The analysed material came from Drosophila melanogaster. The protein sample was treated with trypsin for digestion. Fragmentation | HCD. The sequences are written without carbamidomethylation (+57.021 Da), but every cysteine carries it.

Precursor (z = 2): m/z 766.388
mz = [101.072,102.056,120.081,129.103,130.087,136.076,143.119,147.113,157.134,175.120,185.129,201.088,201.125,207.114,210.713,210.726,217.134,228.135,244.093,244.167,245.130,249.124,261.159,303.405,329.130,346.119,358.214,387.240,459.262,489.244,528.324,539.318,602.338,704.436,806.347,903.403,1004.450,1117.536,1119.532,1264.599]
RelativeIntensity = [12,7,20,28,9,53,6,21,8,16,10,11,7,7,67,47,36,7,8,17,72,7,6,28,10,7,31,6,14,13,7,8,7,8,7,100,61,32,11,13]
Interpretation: VAPFITPAMDEGQR (99%)
Calculated monoisotopic mass: 1530.7501 Da | Bonds covered: 7 of 13 | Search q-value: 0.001 | Taxon: Drosophila melanogaster | Residues the ladder does not order: V1-P3, A8-D10, E11-Q13
Peak assignments: immonium Q (101.072), immonium E (102.056), immonium F (120.081), a2 (143.119), y1 (175.120), int. PFI (358.214), int. PFIT (459.262), y4 (489.244), b5 (528.324), y7 (806.347), y8 (903.403), y9 (1004.450), y10 (1117.536), y11 (1264.599)